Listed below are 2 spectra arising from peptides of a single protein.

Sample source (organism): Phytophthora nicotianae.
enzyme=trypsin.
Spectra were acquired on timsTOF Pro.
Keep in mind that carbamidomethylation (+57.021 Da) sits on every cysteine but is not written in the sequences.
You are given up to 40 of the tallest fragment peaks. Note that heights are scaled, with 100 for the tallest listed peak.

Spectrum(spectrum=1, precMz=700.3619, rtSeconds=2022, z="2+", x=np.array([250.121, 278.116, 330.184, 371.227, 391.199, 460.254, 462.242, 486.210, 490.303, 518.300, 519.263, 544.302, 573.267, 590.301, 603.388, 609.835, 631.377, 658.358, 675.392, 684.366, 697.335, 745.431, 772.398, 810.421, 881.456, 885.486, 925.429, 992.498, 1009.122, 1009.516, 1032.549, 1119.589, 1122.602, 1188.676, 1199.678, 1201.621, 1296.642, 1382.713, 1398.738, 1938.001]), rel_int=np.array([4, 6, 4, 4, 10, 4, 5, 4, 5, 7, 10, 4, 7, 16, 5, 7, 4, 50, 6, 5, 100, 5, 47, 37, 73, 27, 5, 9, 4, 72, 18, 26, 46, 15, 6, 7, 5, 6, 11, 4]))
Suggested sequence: NYLQALPYFDR [99%]
Peak identities:
- 250.12: a2
- 278.12: b2
- 391.20: b3
- 519.26: b4
- 573.27: b5-NH3
- 590.30: b5
- 697.34: y5
- 810.42: y6
- 881.46: y7
- 992.50: y8-NH3
- 1009.52: y8
- 1122.60: y9

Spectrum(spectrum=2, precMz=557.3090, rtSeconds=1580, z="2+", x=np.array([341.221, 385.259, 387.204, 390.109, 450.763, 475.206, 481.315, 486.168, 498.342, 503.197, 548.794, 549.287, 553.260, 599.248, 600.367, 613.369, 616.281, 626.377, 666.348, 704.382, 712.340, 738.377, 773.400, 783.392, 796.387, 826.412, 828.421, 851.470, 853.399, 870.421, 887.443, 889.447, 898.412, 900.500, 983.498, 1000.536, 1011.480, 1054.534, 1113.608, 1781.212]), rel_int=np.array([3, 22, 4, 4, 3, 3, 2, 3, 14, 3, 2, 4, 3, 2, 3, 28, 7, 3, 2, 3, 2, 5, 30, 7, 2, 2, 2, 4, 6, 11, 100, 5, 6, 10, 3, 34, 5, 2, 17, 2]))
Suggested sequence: LLNCDIPLR [99%]
Peak identities:
- 341.22: b3
- 385.26: y3
- 387.20: y6²⁺
- 390.11: internal-NCD
- 481.32: y4-NH3
- 498.34: y4
- 503.20: internal-LNCD
- 548.79: precursor-NH3²⁺
- 599.25: b5-NH3
- 613.37: y5
- 616.28: b5
- 712.34: b6-NH3
- 773.40: y6
- 826.41: b7
- 870.42: y7-NH3
- 887.44: y7
- 983.50: y8-NH3
- 1000.54: y8
- 1113.61: precursor

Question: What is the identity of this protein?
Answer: NADH dehydrogenase subunit 7 (nad7, A0A222AK51).

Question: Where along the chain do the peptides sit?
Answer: NYLQALPYFDR (57-67), LLNCDIPLR (87-95).

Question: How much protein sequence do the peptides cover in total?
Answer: 5% (20 of 392 residues).